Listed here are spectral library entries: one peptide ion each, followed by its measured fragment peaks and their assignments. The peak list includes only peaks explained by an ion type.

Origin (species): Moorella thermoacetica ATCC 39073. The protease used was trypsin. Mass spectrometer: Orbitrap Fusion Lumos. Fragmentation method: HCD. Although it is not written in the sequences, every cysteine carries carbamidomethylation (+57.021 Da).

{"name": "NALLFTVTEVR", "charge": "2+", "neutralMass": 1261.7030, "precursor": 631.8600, "mz_values": [1077.63,964.55,946.54,851.46,833.46,704.40,660.38,603.35,504.28,412.26,403.23,330.17,312.16,299.17,282.15,281.16,274.19,271.18,186.09,175.12,158.09,120.08], "intensity_values": [0.24,0.87,0.04,1.00,0.07,0.41,0.04,0.14,0.11,0.07,0.04,0.15,0.03,0.60,0.07,0.05,0.12,0.12,0.23,0.17,0.21,0.17], "label": ["y9","y8","y8-H2O","y7","y7-H2O","y6","b6","y5","y4","b4","y3","int(VTE)","int(VTE-H2O)","b3","b3-NH3","b3-H2O","y2","a3","b2","y1","a2","F immonium"]}
ID confidence: 0.99

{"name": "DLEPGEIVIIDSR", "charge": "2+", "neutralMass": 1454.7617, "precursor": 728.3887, "mz_values": [1227.67,1098.62,1001.56,944.54,815.50,702.42,641.28,603.35,549.81,496.28,490.26,397.21,377.18,358.16,300.16,284.12,262.15,243.13,229.12,227.10,215.14,213.16,201.12,199.11,187.07,175.12,155.08,127.09], "intensity_values": [0.10,1.00,0.23,0.11,0.24,0.43,0.02,0.30,0.14,0.13,0.12,0.17,0.08,0.05,0.04,0.29,0.42,0.09,0.25,0.12,0.07,0.03,0.68,0.08,0.07,0.10,0.10,0.02], "label": ["y11","y10","y9","y8","y7","y6","b6","y5","y10 2+","int(PGEIV)","y4","int(LEPG)","y3","b3","int(GEI)","int(EPG)","y2","int(LE)","b2","int(EP)","int(LE-CO)","int(IV)","a2","int(EP-CO)","int(GE)","y1","int(PG)","int(PG-CO)"]}
ID confidence: 0.99

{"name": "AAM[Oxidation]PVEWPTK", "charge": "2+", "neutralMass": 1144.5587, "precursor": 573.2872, "mz_values": [856.46,838.44,759.40,737.36,710.35,660.33,642.33,609.30,541.29,531.29,512.25,502.25,493.74,470.25,428.73,345.21,327.20,326.17,290.12,248.16,226.12,159.09,147.11,143.08,130.09,129.10], "intensity_values": [1.00,0.03,0.08,0.05,0.03,0.12,0.04,0.03,0.12,0.21,0.14,0.11,0.03,0.18,0.08,0.37,0.08,0.22,0.10,0.04,0.08,0.05,0.20,0.13,0.06,0.14], "label": ["y7","y7-H2O","y6","b7-CH4SO","int(PVEWPT)","y5","y5-H2O","int(PVEWP)","p-CH4SO 2+","y4","int(PVEW)","y8 2+","y8-NH3 2+","y8-CH4SO 2+","y7 2+","y3","y3-H2O","int(PVE)","b3","y2","b3-CH4SO","W immonium","y1","b2","y1-NH3","y1-H2O"]}
ID confidence: 0.99

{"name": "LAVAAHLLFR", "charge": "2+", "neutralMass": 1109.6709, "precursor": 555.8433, "mz_values": [997.60,926.56,827.49,756.45,685.42,676.41,563.33,548.36,499.30,463.78,435.27,414.25,378.73,355.23,322.19,313.19,284.20,242.15,227.18,209.10,199.18,185.13,175.12,171.11,157.13,143.12,120.08,110.07], "intensity_values": [0.13,0.48,1.00,0.61,0.61,0.06,0.07,0.35,0.32,0.51,0.18,0.40,0.19,0.12,0.12,0.05,0.19,0.18,0.12,0.05,0.08,0.52,0.29,0.10,0.31,0.18,0.06,0.09], "label": ["y9","y8","y7","y6","y5","b7","b6","y4","y9 2+","y8 2+","y3","y7 2+","y6 2+","b4","y2","int(AVAA)","b3","int(AVA)","int(LL)","int(AH)","int(LL-CO)","b2","y1","int(AV)","a2","int(AV-CO)","F immonium","H immonium"]}
ID confidence: 0.99